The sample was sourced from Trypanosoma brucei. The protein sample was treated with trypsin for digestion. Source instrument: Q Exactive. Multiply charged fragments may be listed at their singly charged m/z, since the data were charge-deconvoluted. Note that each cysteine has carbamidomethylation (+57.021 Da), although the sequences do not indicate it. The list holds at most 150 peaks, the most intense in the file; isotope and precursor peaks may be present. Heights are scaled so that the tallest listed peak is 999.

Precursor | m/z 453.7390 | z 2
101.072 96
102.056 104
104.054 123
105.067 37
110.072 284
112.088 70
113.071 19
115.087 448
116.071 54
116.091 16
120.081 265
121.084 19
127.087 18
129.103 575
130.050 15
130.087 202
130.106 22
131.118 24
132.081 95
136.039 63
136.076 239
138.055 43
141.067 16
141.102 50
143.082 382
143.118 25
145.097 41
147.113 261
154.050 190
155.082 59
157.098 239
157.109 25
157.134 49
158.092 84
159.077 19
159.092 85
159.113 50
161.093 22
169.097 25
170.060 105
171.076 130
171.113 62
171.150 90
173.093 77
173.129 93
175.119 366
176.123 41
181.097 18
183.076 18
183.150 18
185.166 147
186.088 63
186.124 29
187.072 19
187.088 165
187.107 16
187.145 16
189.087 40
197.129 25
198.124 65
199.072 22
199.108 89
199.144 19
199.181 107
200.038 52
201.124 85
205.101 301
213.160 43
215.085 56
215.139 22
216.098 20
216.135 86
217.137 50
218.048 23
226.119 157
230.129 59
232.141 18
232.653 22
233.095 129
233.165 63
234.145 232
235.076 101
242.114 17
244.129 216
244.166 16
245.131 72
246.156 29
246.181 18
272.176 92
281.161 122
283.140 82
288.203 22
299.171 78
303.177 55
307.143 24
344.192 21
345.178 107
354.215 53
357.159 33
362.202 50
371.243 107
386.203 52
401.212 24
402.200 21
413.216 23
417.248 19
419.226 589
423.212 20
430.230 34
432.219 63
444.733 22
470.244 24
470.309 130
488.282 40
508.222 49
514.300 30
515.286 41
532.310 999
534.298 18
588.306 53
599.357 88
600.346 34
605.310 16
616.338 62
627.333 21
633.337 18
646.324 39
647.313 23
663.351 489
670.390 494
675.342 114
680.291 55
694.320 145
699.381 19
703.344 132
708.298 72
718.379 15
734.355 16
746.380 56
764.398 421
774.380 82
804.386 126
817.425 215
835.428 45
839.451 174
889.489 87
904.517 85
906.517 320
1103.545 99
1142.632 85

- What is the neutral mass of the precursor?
  905.463 Da, calculated as (m/z − 1.00728) × 2.

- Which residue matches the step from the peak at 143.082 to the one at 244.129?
  The distance between the peaks is 101.047, which fits the residue mass of threonine (T), 101.048.

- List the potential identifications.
  AATMLGQSK (0.99)

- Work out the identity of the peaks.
  147.113 -> y1, 234.145 -> y2, 362.202 -> y3, 419.226 -> y4, 532.310 -> y5, 663.351 -> y6, 764.398 -> y7, 835.428 -> y8, 143.082 -> b2, 244.129 -> b3, 129.103 -> y1-H2O, 130.087 -> y1-NH3, 344.192 -> y3-H2O, 345.178 -> y3-NH3, 401.212 -> y4-H2O, 402.200 -> y4-NH3, 514.300 -> y5-H2O, 515.286 -> y5-NH3, 646.324 -> y6-NH3, 817.425 -> y8-H2O, 226.119 -> b3-H2O, 357.159 -> b4-H2O, 470.244 -> b5-H2O, 115.087 -> a2, 216.135 -> a3, 444.733 -> precursor-H2O 2+, 299.171 -> LGQ internal, 386.203 -> LGQS internal, 101.072 -> Imm-Q, 104.054 -> Imm-M, 116.091 -> a2 13C, 130.106 -> y1-H2O 13C, 245.131 -> b3 13C

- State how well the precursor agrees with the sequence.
  Calculated m/z 453.7393 implies an error of -0.7 ppm.

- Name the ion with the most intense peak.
  The ion y5 accounts for m/z 532.310: the last 5 residues (LGQSK), charge 1+.

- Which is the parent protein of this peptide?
  Multifunctional fusion protein (Tb10.70.4280, Q38BS5), residues 131 to 139.